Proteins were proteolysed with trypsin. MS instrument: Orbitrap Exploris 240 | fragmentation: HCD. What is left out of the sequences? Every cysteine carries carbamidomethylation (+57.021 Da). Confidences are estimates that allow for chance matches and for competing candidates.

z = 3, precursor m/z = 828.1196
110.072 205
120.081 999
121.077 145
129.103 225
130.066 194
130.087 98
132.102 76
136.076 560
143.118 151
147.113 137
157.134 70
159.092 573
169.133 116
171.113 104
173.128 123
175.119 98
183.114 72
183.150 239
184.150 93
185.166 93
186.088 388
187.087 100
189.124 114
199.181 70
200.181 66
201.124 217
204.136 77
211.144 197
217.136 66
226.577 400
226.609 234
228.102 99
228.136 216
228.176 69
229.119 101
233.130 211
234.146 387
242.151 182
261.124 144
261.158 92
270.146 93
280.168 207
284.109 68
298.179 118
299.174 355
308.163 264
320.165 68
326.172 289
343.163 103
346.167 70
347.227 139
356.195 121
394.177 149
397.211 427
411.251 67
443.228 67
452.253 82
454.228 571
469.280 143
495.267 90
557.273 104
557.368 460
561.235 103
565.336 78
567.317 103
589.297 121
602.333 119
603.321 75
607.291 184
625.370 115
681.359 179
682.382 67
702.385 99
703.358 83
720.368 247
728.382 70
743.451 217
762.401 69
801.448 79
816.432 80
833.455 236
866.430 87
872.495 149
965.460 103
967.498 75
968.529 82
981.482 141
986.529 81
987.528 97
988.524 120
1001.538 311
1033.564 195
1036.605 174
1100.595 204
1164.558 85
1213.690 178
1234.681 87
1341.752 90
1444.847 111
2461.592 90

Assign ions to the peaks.
mz,ion
129.103,y1-H2O
130.087,y1-NH3
136.076,imm Y
147.113,y1
159.092,imm W
234.146,y2
242.151,int. LAG
298.179,a3
308.163,b3-H2O
326.172,b3
347.227,y3
356.195,int. AGLN
397.211,b4
454.228,b5
557.368,y5
567.317,b6
589.297,int. PYSIQ
681.359,b7
702.385,int. PYSIQL
743.451,y6
872.495,y7
1001.538,y8
1100.595,y9
1213.690,y10
1341.752,y11

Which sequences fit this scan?
[-17.0265]-QTLAGLNPYSIQLVEEWPLISK 99%
Apparently also in the isolation window: ANILGINLNIPLSLSLLLNVCSK (3+, m/z 827.16): b2 186.088, b3 299.174, y3 394.177, b5 469.280, y5 607.291, y7 833.455